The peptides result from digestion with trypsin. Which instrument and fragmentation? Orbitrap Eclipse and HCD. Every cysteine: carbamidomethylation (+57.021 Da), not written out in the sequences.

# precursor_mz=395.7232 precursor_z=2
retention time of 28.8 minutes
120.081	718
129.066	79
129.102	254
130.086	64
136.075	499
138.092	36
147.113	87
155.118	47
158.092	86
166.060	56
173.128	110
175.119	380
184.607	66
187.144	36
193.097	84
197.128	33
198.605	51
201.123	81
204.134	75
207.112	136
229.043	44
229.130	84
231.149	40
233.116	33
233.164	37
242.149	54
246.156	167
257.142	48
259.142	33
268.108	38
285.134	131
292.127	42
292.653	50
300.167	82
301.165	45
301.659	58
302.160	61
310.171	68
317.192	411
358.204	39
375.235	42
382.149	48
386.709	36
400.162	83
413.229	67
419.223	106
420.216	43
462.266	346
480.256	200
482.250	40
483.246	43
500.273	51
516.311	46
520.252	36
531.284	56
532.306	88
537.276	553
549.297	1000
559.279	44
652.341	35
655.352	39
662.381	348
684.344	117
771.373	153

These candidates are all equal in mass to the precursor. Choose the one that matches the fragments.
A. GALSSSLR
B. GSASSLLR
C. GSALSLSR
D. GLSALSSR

GALSSSLR (A). Ion matches (b and y): 7 for A, 1 for B, 3 for C and 2 for D.

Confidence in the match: 99%
What each peak is: y5 = 549.30 | y1 = 175.12 | y6 = 662.38 | y4 = 462.27 | y1-NH3 = 158.09 | b2 = 129.07 | y5-H2O = 531.28 | b3 = 242.15 | y3 = 375.24 | y3-NH3 = 358.20
Likely interfering peptide: KFHSFGYAAR/3 at m/z 395.20, with y2 = 246.16 | y3 = 317.19 | b3 = 413.23 | y4 = 480.26 | y5 = 537.28 | y6 = 684.34 | y7 = 771.37